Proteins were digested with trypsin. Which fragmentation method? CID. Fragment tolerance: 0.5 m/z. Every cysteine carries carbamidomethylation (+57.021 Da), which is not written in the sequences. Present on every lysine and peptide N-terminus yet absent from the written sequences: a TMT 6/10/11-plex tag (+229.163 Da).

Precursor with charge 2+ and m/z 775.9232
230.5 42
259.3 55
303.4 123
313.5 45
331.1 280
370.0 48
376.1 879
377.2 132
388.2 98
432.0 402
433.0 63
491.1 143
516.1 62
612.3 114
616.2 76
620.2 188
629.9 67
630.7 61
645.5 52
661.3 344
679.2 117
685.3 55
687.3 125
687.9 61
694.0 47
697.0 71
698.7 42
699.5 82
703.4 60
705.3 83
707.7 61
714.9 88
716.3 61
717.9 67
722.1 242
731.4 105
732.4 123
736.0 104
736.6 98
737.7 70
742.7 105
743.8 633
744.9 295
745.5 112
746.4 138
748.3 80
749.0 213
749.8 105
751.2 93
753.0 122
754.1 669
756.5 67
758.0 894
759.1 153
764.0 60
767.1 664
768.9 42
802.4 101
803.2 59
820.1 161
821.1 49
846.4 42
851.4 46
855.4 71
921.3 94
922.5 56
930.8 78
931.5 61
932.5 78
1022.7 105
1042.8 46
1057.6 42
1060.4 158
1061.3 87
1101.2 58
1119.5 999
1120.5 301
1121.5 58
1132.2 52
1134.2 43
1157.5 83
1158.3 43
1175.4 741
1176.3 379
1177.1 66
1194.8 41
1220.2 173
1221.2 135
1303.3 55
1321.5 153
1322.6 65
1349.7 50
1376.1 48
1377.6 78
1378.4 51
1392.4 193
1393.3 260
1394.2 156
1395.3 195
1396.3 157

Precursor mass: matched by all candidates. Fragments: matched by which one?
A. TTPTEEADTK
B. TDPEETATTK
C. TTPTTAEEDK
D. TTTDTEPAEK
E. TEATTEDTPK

C
Count the b and y ions that match: 10 for A, 4 for B, 17 for C, 8 for D and 4 for E.

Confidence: very strong
Marked peaks: y1 376.1, y2 491.1, y3 620.2, y5 820.1, y6 921.3, y8 1119.5, b1 331.1, b2 432.0, b5 731.4, b6 802.4, b8 1060.4, b9 1175.4, y5-NH3 803.2, b4-H2O 612.3, b9-H2O 1157.5, precursor-H2O^2 767.1, y1 iso1 377.2, b2 iso1 433.0, y5 iso1 821.1, y6 iso1 922.5, b8 iso1 1061.3, y8 iso1 1120.5, b9-H2O iso1 1158.3, b9 iso1 1176.3